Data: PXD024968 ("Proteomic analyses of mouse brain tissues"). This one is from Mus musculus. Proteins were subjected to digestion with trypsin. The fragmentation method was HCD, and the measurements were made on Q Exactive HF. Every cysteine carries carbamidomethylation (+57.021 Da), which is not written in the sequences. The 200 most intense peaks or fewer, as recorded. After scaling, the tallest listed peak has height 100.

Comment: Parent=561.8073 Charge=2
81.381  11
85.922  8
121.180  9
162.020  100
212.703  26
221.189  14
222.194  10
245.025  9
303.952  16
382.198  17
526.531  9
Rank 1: IMHEVLQPR
Certainty: 0.60
Other contenders: other (confidence 0.40)
Neutral mass: 1121.600 Da
Peak labels: 382.198 (b3)